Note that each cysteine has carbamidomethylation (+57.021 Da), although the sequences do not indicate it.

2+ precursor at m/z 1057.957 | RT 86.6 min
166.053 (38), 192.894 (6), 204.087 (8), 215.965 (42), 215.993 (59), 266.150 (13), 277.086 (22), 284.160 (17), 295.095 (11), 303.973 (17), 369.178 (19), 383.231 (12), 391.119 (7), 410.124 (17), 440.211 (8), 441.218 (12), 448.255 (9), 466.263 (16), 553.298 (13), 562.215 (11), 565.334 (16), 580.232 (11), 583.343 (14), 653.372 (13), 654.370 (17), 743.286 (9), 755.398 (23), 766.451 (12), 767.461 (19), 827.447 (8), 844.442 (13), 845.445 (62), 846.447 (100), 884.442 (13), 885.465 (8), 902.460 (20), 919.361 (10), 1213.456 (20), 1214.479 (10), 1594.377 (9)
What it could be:
1) PSVVTVGDFPEEDYGLDEM(ox) (very high)
PTMs: oxidation on M19
Elemental formula: C92H135N19O36S
Matched intensity: 37%
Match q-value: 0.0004
Taxon: Bos taurus
Neutral mass: 2113.899 Da
Order not fixed by the main ion series: P1-V3, T5-V6, G7-D8, P10-D13, G15-L16
Marked peaks:
* 166.053 = y1
* 755.398 = b8
* 277.086 = y2-H2O
* 1213.456 = y10
* 902.460 = b9
* 410.124 = y3
* 284.160 = b3
* 565.334 = b6-H2O
* 466.263 = b5-H2O
* 583.343 = b6
* 884.442 = b9-H2O
* 266.150 = b3-H2O
* 383.231 = b4
* 562.215 = y5-H2O
* 580.232 = y5
* 295.095 = y2
* 743.286 = y6

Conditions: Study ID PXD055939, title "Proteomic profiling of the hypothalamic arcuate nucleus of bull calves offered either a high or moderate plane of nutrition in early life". Taxon: Bos taurus. The sample: material: hypothalamic arcuate nucleus. Protein cleavage by trypsin. These are HCD spectra acquired on Q Exactive HF.